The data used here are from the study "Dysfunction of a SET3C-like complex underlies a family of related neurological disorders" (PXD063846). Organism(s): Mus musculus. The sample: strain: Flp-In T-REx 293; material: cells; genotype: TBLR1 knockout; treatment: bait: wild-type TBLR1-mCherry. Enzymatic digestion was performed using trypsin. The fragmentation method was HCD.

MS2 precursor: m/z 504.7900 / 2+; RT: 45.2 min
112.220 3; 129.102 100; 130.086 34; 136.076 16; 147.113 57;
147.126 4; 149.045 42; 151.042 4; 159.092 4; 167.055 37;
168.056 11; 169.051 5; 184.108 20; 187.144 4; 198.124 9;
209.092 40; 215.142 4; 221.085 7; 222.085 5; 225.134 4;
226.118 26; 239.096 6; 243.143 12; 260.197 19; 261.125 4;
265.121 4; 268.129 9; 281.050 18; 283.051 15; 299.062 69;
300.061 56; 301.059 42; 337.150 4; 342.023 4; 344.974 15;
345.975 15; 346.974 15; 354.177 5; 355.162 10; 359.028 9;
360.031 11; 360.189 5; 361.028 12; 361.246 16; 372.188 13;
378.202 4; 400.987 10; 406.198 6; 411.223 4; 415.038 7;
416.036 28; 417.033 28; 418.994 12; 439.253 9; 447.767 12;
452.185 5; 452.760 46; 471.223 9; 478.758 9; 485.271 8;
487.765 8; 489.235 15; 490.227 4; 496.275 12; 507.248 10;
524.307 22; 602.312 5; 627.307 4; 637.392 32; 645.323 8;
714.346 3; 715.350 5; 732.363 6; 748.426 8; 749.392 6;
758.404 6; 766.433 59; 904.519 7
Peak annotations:
- 129.102: y1-H2O
- 130.086: y1-NH3
- 136.076: Imm-Y
- 147.113: y1
- 225.134: b2-H2O
- 226.118: b2-NH3
- 243.143: b2
- 260.197: y2
- 354.177: b3-H2O
- 355.162: b3-NH3
- 360.189: internal IYT-H2O
- 361.246: y3
- 372.188: b3
- 378.202: internal IYT
- 406.198: internal EIY
- 439.253: y7-NH3^2
- 447.767: y7^2
- 485.271: b4
- 496.275: parent-NH3^2
- 507.248: internal EIYT
- 524.307: y4
- 637.392: y5
- 732.363: b6-NH3
- 748.426: y6-H2O
- 749.392: b6
- 766.433: y6
Candidates, best first:
* NKEIYTIK	almost certain
PTMs: none
Monoisotopic mass: 1007.5651 Da
Backbone bonds with an ion: 7 of 7
Measured neutral mass: 1007.565 Da
Termini: one end was not made by the enzyme
Order not shown by the fragments: none